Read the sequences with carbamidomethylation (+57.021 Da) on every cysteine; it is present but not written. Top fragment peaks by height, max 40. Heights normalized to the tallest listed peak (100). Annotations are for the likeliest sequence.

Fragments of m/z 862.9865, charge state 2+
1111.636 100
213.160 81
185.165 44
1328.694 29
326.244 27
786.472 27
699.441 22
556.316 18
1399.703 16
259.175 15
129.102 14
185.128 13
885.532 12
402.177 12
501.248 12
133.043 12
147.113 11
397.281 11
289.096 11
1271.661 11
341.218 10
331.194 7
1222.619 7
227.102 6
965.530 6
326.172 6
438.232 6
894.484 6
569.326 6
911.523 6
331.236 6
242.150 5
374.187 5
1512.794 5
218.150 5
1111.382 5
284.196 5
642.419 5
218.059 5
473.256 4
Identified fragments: 147.113 [y_1+] | 218.150 [y_2+] | 331.236 [y_3+] | 642.419 [y_6+] | 699.441 [y_7+] | 786.472 [y_8+] | 885.532 [y_9+] | 1111.636 [y_11+] | 556.316 [y_11++] | 1271.661 [y_12+] | 1328.694 [y_13+] | 1512.794 [y_15+] | 213.160 [b_2+] | 326.244 [b_3+] | 397.281 [b_4+] | 129.102 [y_1-H2O+] | 185.165 [a_2+] | 185.128 [internal-LA] | 218.059 [internal-GC] | 227.102 [internal-PE] | 242.150 [internal-LAG] | 284.196 [internal-VLA] | 289.096 [internal-AGC] | 326.172 [internal-PEV] | 341.218 [internal-VLAG] | 133.043 [imm C(cam)]
Match: IVLAGCPEVSGPTLLAK
How sure: near certain
PTMs: only the fixed ones; Chemical formula: C77H133N19O23S; Monoisotopic mass: 1723.9542 Da; Bond coverage: 12 of 16; Species: Homo sapiens; Precursor neutral mass: 1723.958 Da; Residues the ladder does not order: I1-V2, P7-E8, P12-L14

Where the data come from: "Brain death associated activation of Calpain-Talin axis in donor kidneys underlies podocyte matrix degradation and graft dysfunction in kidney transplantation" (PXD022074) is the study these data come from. The biological source of the sample is Homo sapiens. The sample: run type: fraction series; material: kidney cortex biopsy, pooled; fraction: gel slice 16. Peptides were generated by digestion with trypsin. Instrument | Q Exactive HF.